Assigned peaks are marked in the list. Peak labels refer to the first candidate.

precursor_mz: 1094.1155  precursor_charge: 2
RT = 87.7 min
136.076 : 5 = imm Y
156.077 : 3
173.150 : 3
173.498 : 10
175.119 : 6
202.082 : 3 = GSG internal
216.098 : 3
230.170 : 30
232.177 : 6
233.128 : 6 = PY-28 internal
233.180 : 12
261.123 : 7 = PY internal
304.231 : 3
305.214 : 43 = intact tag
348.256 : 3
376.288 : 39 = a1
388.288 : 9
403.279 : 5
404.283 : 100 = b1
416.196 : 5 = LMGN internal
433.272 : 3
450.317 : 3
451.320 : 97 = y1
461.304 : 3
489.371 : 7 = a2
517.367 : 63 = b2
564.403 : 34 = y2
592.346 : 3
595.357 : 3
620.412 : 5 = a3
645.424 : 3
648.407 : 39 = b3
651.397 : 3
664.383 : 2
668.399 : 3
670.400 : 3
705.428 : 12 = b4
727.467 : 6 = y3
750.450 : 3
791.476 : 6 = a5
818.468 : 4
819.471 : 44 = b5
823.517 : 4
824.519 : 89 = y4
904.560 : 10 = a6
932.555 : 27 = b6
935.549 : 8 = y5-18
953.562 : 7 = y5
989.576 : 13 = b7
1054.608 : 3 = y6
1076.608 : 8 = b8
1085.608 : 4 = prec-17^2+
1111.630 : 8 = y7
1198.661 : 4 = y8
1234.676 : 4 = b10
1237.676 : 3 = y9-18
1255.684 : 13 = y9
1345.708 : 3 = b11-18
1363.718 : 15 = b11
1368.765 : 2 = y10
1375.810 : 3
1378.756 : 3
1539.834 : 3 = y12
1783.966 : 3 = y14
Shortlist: {"[+304.2071]-VLMGNIGSGTEPYIK[+304.2071]": "very strong, 99%"}
Molecular formula: C86[13C]14H165N19[15N]4O28S | Error: -4.6 ppm | Backbone bonds with an ion: 14 of 14 | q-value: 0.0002 | Stretches of unproven order: none

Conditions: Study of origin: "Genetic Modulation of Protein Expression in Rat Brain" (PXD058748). Sample species: Rattus norvegicus. The sample: material: whole brain. The protein sample was treated with trypsin for digestion. Acquisition: HCD on Orbitrap Fusion.